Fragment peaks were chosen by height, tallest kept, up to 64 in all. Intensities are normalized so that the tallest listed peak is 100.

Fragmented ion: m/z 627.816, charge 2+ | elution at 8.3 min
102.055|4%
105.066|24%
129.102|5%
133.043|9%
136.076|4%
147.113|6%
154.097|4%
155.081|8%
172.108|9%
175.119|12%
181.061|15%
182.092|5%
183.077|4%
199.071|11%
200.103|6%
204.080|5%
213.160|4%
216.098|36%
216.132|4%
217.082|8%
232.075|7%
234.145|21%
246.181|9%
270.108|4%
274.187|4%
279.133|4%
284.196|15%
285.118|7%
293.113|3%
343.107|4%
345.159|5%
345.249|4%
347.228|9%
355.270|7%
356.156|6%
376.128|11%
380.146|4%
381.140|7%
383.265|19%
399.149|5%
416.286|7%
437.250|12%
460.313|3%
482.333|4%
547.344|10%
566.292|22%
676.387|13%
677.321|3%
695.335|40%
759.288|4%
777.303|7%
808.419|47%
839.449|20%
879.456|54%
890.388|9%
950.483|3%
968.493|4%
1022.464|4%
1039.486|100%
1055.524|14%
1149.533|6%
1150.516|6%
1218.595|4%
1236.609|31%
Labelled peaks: y1+ (147.113); y2+ (234.145); y3+ (347.228); y4+ (460.313); y5+ (547.344); y6+ (676.387); y7+ (839.449); y8+ (968.493); y9+ (1055.524); b2+ (200.103); y1-H2O+ (129.102); y2-H2O+ (216.132); y8-H2O+ (950.483); b2-H2O+ (182.092); b2-NH3+ (183.077); b3-NH3+ (270.108); b4-NH3+ (399.149); b7-H2O+ (777.303); b8-H2O+ (890.388); a2+ (172.108); internal-SEY (380.146); imm. E (102.055); imm. Y (136.076)
Peptide: QASEYESLISK, firm
Chemical formula: C54H87N13O21; Bond coverage: 9 of 10; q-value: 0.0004; Order not shown by the fragments: Q1-A2

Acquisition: Digestion protease: trypsin. The measurements were made on Orbitrap Fusion Lumos.